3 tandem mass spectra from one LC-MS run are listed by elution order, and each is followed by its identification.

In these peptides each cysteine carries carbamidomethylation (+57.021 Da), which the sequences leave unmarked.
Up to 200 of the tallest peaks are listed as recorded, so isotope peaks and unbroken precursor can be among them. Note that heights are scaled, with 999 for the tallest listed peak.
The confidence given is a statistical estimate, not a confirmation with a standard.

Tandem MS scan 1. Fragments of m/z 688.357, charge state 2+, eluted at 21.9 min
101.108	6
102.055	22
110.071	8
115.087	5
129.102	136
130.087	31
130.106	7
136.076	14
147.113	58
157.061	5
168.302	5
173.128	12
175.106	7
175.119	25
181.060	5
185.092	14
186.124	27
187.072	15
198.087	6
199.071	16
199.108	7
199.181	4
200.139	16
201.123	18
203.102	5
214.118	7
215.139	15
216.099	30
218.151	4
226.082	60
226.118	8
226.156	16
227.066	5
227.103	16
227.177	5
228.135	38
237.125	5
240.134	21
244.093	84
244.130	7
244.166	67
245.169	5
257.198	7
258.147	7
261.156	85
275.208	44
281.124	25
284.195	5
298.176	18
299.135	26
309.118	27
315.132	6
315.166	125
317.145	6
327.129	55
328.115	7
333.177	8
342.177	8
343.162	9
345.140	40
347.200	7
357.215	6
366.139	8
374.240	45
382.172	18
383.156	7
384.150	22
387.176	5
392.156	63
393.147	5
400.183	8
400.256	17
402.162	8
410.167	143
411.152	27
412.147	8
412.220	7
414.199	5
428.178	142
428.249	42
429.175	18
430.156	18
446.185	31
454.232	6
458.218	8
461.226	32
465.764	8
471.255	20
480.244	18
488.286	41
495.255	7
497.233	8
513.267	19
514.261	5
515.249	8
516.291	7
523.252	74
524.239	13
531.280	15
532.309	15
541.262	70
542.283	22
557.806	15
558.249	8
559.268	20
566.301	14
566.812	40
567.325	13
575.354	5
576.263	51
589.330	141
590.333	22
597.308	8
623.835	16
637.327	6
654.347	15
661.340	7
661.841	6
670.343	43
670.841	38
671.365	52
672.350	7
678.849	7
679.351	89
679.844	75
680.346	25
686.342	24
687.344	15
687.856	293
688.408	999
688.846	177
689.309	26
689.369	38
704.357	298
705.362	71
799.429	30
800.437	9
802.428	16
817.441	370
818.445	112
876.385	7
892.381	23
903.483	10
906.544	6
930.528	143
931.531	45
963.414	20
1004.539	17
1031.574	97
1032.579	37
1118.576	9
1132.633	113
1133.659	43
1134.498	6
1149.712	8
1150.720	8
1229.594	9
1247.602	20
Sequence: ENTTIIDGAGEKK [99%]
Mods: none | Bonds covered: 10 of 12 | Measured neutral mass: 1374.699 Da
Peak identities: 147.113 = y1; 275.208 = y2; 532.309 = y5; 589.330 = y6; 704.357 = y7; 817.441 = y8; 930.528 = y9; 465.764 = y9^2+; 1031.574 = y10; 516.291 = y10^2+; 566.812 = y11^2+; 623.835 = y12^2+; 244.093 = b2; 345.140 = b3; 446.185 = b4; 559.268 = b5; 672.350 = b6; 1229.594 = b12; 129.102 = y1-H2O; 130.087 = y1-NH3; 257.198 = y2-H2O; 686.342 = y7-H2O; 799.429 = y8-H2O; 557.806 = y11-H2O^2+; 226.082 = b2-H2O; 227.066 = b2-NH3; 327.129 = b3-H2O; 328.115 = b3-NH3; 428.178 = b4-H2O; 541.262 = b5-H2O; 654.347 = b6-H2O; 102.055 = a1; 216.099 = a2; 317.145 = a3; 531.280 = a5; 679.351 = parent-H2O^2+; 679.844 = parent-NH3^2+; 175.106 = int TT-CO; 185.092 = int TT-H2O; 187.072 = int GE; 199.181 = int II-CO; 203.102 = int TT; 215.139 = int TI; 227.177 = int II; 240.134 = int EK-H2O; 258.147 = int EK; 315.132 = int GAGE; 315.166 = int GEK; 101.108 = K immonium; 130.106 = y1-H2O isotope; 590.333 = y6 isotope; 680.346 = parent-NH3^2+ isotope; 687.344 = y7-H2O isotope; 705.362 = y7 isotope; 800.437 = y8-H2O isotope; 818.445 = y8 isotope; 931.531 = y9 isotope; 1032.579 = y10 isotope

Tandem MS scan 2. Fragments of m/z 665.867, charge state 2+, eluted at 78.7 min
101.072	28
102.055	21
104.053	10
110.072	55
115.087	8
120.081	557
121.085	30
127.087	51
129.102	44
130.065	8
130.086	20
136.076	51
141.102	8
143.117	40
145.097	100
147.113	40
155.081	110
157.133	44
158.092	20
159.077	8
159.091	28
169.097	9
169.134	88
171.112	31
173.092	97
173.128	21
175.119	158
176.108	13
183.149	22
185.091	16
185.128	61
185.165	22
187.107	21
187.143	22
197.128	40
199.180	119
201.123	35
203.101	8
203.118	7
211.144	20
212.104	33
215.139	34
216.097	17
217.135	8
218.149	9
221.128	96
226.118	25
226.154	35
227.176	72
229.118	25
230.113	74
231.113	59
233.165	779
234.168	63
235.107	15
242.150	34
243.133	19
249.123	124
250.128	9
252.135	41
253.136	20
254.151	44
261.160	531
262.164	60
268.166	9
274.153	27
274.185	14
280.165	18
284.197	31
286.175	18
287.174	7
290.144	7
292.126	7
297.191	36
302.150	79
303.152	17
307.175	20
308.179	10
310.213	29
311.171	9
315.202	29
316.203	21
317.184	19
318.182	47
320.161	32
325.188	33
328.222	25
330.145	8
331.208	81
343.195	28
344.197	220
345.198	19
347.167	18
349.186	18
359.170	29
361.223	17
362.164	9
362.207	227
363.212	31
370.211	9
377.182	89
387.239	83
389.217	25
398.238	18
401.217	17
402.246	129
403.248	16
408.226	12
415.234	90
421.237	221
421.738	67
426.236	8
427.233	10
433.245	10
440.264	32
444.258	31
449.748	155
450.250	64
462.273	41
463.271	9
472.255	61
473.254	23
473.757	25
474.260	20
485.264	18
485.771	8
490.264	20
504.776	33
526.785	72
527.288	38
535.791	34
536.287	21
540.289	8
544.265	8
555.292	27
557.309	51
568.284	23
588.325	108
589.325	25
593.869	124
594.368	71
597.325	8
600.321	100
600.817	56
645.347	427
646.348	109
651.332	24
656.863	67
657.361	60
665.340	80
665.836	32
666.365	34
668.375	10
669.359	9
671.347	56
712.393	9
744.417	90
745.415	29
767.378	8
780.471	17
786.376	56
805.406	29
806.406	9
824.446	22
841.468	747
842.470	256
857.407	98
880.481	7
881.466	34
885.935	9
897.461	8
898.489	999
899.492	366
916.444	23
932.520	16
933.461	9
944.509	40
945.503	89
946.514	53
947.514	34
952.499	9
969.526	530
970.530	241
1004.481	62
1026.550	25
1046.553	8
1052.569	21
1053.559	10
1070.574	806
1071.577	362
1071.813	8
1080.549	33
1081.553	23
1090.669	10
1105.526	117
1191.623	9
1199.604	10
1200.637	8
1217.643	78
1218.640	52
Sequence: IFTAGPVGWAGVR [99%]
Mods: none | Bonds covered: 12 of 12 | Measured neutral mass: 1329.719 Da
Peak identities: 175.119 = y1; 274.185 = y2; 331.208 = y3; 402.246 = y4; 588.325 = y5; 645.347 = y6; 744.417 = y7; 841.468 = y8; 421.237 = y8^2+; 898.489 = y9; 449.748 = y9^2+; 969.526 = y10; 485.264 = y10^2+; 1070.574 = y11; 535.791 = y11^2+; 1217.643 = y12; 261.160 = b2; 362.207 = b3; 433.245 = b4; 490.264 = b5; 158.092 = y1-NH3; 824.446 = y8-NH3; 881.466 = y9-NH3; 952.499 = y10-NH3; 1052.569 = y11-H2O; 526.785 = y11-H2O^2+; 600.321 = y12-H2O^2+; 344.197 = b3-H2O; 415.234 = b4-H2O; 472.255 = b5-H2O; 668.375 = b7-H2O; 233.165 = a2; 462.273 = a5; 656.863 = parent-H2O^2+; 127.087 = int GP-CO; 145.097 = int TA-CO; 155.081 = int GP; 169.134 = int PV-CO; 173.092 = int TA; 197.128 = int PV; 212.104 = int TAG-H2O; 221.128 = int FT-CO; 226.118 = int AGP; 230.113 = int TAG; 231.113 = int FT-H2O; 249.123 = int FT; 254.151 = int GPV; 302.150 = int FTA-H2O; 311.171 = int GPVG; 320.161 = int FTA; 325.188 = int AGPV; 377.182 = int FTAG; 568.284 = int PVGWAG; 120.081 = F immonium; 159.091 = W immonium; 121.085 = F immonium isotope; 234.168 = a2 isotope; 250.128 = int FT isotope; 262.164 = b2 isotope; 303.152 = int FTA-H2O isotope; 345.198 = b3-H2O isotope; 363.212 = b3 isotope; 403.248 = y4 isotope; 421.738 = y8^2+ isotope; 450.250 = y9^2+ isotope; 473.254 = b5-H2O isotope; 527.288 = y11-H2O^2+ isotope; 589.325 = y5 isotope; 600.817 = y12-H2O^2+ isotope; 646.348 = y6 isotope; 657.361 = parent-H2O^2+ isotope; 745.415 = y7 isotope; 842.470 = y8 isotope; 899.492 = y9 isotope; 970.530 = y10 isotope; 1071.577 = y11 isotope; 1218.640 = y12 isotope

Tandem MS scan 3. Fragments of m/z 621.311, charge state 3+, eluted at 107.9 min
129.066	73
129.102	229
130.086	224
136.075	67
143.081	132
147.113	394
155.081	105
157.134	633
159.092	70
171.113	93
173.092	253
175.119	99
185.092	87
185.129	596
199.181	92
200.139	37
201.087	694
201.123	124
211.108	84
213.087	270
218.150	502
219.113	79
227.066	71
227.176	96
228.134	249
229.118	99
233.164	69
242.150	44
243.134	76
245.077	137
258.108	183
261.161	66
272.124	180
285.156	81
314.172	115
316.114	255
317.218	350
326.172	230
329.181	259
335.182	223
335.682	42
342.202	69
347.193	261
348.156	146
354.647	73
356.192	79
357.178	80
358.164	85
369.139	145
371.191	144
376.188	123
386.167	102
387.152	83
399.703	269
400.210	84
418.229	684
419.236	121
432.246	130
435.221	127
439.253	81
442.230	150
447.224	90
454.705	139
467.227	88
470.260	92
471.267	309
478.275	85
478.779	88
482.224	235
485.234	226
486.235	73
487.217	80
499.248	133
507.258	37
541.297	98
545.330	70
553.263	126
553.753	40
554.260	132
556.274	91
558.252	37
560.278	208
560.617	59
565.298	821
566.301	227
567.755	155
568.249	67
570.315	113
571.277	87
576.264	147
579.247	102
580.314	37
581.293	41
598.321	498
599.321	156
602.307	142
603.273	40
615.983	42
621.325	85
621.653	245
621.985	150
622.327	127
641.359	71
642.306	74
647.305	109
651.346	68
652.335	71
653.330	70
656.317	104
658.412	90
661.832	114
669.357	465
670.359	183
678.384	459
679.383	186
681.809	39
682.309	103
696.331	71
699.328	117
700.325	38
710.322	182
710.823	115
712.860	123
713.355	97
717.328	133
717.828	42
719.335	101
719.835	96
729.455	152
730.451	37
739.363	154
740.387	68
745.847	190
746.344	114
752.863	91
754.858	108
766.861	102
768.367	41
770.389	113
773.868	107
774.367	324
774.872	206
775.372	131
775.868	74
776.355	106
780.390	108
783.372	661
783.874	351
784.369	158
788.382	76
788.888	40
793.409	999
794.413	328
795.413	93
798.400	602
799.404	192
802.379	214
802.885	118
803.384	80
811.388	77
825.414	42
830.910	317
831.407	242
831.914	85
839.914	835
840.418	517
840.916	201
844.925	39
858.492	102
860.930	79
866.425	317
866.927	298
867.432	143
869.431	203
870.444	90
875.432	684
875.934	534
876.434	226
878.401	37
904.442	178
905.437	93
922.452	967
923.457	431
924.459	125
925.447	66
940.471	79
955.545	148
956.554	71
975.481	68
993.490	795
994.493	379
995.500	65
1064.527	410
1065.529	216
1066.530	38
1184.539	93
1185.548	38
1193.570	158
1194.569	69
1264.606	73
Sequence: VQGAELAEAAEDLFAEAK [99%]
Mods: none | Bonds covered: 16 of 17 | Measured neutral mass: 1860.911 Da
Peak identities: 147.113 = y1; 218.150 = y2; 347.193 = y3; 418.229 = y4; 565.298 = y5; 678.384 = y6; 793.409 = y7; 922.452 = y8; 993.490 = y9; 1064.527 = y10; 1193.570 = y11; 1264.606 = y12; 228.134 = b2; 285.156 = b3; 356.192 = b4; 485.234 = b5; 598.321 = b6; 669.357 = b7; 798.400 = b8; 869.431 = b9; 940.471 = b10; 1184.539 = b12; 129.102 = y1-H2O; 130.086 = y1-NH3; 201.123 = y2-NH3; 329.181 = y3-H2O; 904.442 = y8-H2O; 975.481 = y9-H2O; 211.108 = b2-NH3; 467.227 = b5-H2O; 580.314 = b6-H2O; 581.293 = b6-NH3; 651.346 = b7-H2O; 652.335 = b7-NH3; 780.390 = b8-H2O; 200.139 = a2; 641.359 = a7; 258.108 = int GAE; 272.124 = int AEA; 314.172 = int AEL; 316.114 = int AED; 348.156 = int FAE; 358.164 = int EDL; 371.191 = int GAEL; 376.188 = int DLF; 386.167 = int QGAE; 387.152 = int AAED; 447.224 = int DLFA; 419.236 = y4 isotope; 486.235 = b5 isotope; 566.301 = y5 isotope; 599.321 = b6 isotope; 670.359 = b7 isotope; 679.383 = y6 isotope; 794.413 = y7 isotope; 795.413 = y7 2nd isotope; 799.404 = b8 isotope; 923.457 = y8 isotope; 924.459 = y8 2nd isotope; 994.493 = y9 isotope; 995.500 = y9 2nd isotope; 1065.529 = y10 isotope; 1066.530 = y10 2nd isotope; 1185.548 = b12 isotope; 1194.569 = y11 isotope

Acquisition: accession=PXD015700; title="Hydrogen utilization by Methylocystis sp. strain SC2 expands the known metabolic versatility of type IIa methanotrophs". This sample is of Methylocystis hydrogenophila origin. Experimental condition: strain: SC2; material: cells. Proteins were proteolysed with trypsin. Acquisition was done on Q Exactive.